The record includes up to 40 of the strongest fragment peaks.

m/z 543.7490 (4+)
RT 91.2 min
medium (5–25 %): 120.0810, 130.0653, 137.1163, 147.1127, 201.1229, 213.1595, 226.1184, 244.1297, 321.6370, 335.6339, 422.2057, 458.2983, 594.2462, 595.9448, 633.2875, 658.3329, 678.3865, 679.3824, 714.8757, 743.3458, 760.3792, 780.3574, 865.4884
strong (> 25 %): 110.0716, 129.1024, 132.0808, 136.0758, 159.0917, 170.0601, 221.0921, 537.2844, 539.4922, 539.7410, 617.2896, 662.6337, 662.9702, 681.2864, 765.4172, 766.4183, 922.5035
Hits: {"WAEYHADIYDKVSGDM(+15.99)QK": "90%"}
Monoisotopic mass: 2170.9630 Da
Share of listed intensity explained: 52%
Backbone bonds with an ion: 7 of 17
Neutral mass: 2170.967 Da
Order not fixed by the main ion series: A2-E3, Y4-H5, A6-K11, S13-D15, M16-Q17
Peak assignments: 147.11: y1+, 422.21: y3+, 681.29: y6+, 780.36: y7+, 743.35: y13++, 595.94: y15+++, 662.63: y17+++, 129.10: y1-H2O+, 617.29: y6-CH4SO+, 539.49: prec-NH3++++, 226.12: int VSG-H2O, 244.13: int VSG, 110.07: imm. H, 136.08: imm. Y, 159.09: imm. W, 539.74: prec-NH3++++ 13C, 662.97: y17+++ 13C

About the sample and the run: Taxonomy: Homo sapiens. The protease used was trypsin. Fragmentation used: HCD.